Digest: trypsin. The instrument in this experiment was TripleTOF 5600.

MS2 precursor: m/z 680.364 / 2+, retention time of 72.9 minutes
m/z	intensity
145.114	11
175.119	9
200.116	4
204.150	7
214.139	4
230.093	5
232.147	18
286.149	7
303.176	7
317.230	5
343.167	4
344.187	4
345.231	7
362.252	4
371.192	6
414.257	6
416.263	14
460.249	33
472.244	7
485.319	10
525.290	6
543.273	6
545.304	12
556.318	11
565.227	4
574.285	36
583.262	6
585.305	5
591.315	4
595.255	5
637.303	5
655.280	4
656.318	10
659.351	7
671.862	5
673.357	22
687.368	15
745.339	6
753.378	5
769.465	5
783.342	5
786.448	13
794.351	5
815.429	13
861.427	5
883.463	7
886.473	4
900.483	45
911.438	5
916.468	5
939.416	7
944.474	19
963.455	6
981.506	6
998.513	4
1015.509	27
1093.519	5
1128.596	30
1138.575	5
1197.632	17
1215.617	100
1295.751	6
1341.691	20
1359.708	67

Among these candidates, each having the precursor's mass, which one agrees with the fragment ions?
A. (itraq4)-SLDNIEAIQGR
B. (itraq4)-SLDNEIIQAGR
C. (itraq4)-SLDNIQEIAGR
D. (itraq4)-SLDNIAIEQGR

Option C: (itraq4)-SLDNIQEIAGR.

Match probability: 0.99
Fragment ions: 900.483 y8 | 574.285 b4 | 460.249 b3 | 1128.596 b9 | 1015.509 y9 | 673.357 y6 | 944.474 b7 | 687.368 b5 | 416.263 y4 | 815.429 b6 | 786.448 y7 | 545.304 y5 | 175.119 y1 | 883.463 y8-NH3 | 204.150 a1 | 303.176 y3 | 286.149 y3-NH3 | 345.231 b2 | 371.192 internal-IQE | 317.230 a2 | 671.862 prec-NH3++